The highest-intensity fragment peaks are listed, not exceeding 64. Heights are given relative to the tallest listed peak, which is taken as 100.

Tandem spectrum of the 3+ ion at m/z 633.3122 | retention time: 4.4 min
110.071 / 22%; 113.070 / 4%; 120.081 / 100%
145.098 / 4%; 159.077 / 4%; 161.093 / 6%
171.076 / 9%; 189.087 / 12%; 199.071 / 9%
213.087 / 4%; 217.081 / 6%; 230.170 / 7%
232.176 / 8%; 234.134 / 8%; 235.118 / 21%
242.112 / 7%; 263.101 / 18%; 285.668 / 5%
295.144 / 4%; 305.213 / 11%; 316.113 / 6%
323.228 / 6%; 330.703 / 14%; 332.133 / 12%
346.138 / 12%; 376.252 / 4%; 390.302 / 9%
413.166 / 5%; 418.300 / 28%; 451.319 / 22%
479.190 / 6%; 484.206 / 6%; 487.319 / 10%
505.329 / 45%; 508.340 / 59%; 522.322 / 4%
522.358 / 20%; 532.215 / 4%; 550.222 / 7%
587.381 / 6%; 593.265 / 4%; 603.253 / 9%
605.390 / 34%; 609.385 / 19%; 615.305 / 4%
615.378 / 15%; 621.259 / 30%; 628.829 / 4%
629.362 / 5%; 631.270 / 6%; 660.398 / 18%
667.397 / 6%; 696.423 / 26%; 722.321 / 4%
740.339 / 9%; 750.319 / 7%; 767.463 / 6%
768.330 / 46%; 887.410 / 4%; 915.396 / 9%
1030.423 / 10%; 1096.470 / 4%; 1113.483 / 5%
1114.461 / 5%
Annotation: 120.081: immonium F, 508.340: y2, 768.330: b7, 621.259: b6, 696.423: y4, 110.071: immonium H, 451.319: y1, 235.118: b2, 609.385: y3, 263.101: int FD, 332.133: b3-H2O, 189.087: int ST, 305.213: intact tag, 1030.423: b9, 740.339: a7, 915.396: b8, 199.071: int DT-H2O, 603.253: b6-H2O, 171.076: int ST-H2O, 550.222: b5, 750.319: b7-H2O, 631.270: int PDEAAF, 217.081: int DT, 767.463: y5, 479.190: b4, 316.113: int DEA, 161.093: int ST-CO, 413.166: int PDEA, 295.144: int FF, 213.087: int PD, 532.215: b5-H2O, 159.077: int AS, 593.265: a6
Call: HPDEAAFFDTASTGK(tmtpro)
Probability: 99%
Mods: a TMTpro tag on K15; Formula: C78[13C]7H125N19[15N]2O28; Calculated mass: 1896.9178 Da; Precursor mass error: -1.6 ppm; Bond coverage: 12 of 14; Neutral mass: 1896.915 Da; Stretches of unproven order: H1-P2, D3-E4

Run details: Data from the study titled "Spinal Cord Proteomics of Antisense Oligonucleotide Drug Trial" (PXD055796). The sample was obtained from Homo sapiens. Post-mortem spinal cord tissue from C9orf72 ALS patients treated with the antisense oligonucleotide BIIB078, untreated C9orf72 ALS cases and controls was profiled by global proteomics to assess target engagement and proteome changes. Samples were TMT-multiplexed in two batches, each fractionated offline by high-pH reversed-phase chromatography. Recorded for this sample: run type: fraction series; material: spinal cord tissue; extract: high-pH reversed-phase peptide fraction; fraction: 60. Proteins were subjected to digestion with trypsin. Recorded with HCD fragmentation (instrument: Orbitrap Astral).